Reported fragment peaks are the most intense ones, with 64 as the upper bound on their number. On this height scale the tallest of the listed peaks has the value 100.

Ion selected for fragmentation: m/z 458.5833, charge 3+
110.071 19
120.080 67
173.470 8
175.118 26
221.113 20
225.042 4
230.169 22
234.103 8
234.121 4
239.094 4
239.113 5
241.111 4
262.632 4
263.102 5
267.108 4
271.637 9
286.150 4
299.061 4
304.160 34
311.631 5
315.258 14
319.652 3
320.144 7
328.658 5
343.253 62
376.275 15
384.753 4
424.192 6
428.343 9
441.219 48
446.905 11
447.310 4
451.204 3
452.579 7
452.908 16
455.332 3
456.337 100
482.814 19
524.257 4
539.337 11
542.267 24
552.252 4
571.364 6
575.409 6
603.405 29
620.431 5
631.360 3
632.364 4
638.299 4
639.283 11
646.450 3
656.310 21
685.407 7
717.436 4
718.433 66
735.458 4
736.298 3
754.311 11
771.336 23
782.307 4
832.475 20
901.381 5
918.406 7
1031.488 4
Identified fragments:
y1 +R 175.118
y2 +E 304.160
y3 +H 441.219
y3 2+ 221.113
y4 +T 542.267
y4 2+ 271.637
y5 +N 656.310
y5 2+ 328.658
y6 +D 771.336
y7 +F 918.406
y8 +L 1031.488
b1 +(tmt)-L 343.253
b2 +L 456.337
b3 +F 603.405
b4 +D 718.433
b5 +N 832.475
y2-H2O 286.150
y3-NH3 424.192
y4-H2O 524.257
y4-H2O 2+ 262.632
y5-H2O 638.299
y5-NH3 639.283
y5-H2O 2+ 319.652
y5-NH3 2+ 320.144
y6-NH3 754.311
y7-NH3 901.381
a1 315.258
a2 428.343
a3 575.409
p-H2O 3+ 452.579
p-NH3 3+ 452.908
internal TH 239.113
internal FD 263.102
internal HE 267.108
immonium H 110.071
immonium F 120.080
tag ion 230.169
Best match: (tmt)-LLFDNTHER, 99%
PTMs: a TMT 6/10/11-plex tag on the N-terminus
Formula: C58[13C]4H97N16[15N]O18
Share of listed intensity explained: 82%
Protein's organism: Chaetomium thermophilum
Stretches of unproven order: none

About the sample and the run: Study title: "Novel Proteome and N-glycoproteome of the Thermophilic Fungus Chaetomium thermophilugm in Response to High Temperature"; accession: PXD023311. The sample under study is from Thermochaetoides thermophila. The proteins were cleaved with trypsin. MS instrument: Q Exactive Plus | fragmentation: HCD.